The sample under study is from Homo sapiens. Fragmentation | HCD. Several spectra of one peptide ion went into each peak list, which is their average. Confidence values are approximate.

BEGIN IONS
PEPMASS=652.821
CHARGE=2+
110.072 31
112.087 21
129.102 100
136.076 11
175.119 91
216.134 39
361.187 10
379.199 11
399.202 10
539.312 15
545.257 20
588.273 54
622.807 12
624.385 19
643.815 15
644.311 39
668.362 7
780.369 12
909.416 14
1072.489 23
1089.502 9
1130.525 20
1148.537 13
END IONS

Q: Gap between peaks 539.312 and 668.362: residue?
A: That is a gap of 129.050, so it matches glutamate (E) (residue mass 129.043).

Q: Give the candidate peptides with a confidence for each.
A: SKYEEEAHRR
Assignment confidence: very high, 99%

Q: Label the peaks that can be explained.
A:
ion	m/z
y1	175.119
b2	216.134
parent-NH3++	644.311
immonium H	110.072
y8-NH3	1072.489
immonium R-NH3	112.087
b9	1130.525
y8++	545.257
parent-H2O++	643.815
y4	539.312
y7-NH3	909.416
y6-NH3	780.369
b3	379.199
immonium Y	136.076
b3-H2O	361.187
y6++	399.202
y8	1089.502
y5	668.362

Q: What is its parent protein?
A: Keratin, type II cytoskeletal 78 (KRT78, Q8N1N4), residues 199 to 208.

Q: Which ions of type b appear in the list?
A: b2, b3 and b9.